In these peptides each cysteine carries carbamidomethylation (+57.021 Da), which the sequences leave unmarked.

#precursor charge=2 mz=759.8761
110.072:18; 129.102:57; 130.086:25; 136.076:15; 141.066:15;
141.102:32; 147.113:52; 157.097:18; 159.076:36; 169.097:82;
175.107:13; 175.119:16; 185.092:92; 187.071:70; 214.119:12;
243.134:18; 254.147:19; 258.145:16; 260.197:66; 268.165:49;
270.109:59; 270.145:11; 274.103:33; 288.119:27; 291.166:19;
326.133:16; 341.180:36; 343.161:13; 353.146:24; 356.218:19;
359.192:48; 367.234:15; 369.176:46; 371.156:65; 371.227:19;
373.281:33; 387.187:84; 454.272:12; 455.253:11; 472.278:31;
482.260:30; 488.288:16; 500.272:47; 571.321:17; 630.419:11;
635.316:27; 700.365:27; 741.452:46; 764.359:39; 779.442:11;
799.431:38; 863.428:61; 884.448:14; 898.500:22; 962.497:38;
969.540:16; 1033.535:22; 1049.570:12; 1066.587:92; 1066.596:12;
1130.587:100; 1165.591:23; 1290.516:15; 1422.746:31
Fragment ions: y1-H2O 129.102, y1-NH3 130.086, y1 147.113, a2 159.076, b2 187.071, y2 260.197, int. PAV 268.165, b3-H2O 270.109, int. TPA 270.145, b3 288.119, int. PAVV 367.234, b4-H2O 371.156, y5-CH4SO 571.321, y5 635.316, y6-CH4SO 700.365, y6 764.359, y7-CH4SO 799.431, y7 863.428, y8-CH4SO 898.500, y8 962.497, y9-CH4SO 969.540, y9 1033.535, y10-CH4SO 1066.587, y10 1130.587
Top candidate: GETTPAVVEM[Oxidation]NNIK
Posterior probability: 0.90
Close rivals: AESTPAVVEM[Oxidation]NNIK (0.05)
More than one peptide fits the precursor and some of the fragments.
Modifications: oxidation on M10 | Chemical formula: C63H107N17O24S | Precursor mass error: -1.3 ppm | Bonds covered: 10 of 13 | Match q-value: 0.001 | Measured neutral mass: 1517.738 Da | Residues the ladder does not order: G1-E2, M10-N12

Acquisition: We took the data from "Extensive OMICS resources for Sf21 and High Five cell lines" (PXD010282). Species in the dataset: Spodoptera frugiperda and Trichoplusia ni. Conditions of this sample: strain: Sf21; material: cells; extract: tryptic peptides, high pH reversed-phase prefractionated; method: MaxQuant Andromeda peak list, HCD FTMS. The digest was prepared with trypsin. Processing: isotope clusters collapsed and converted to charge 1; other peaks left as measured.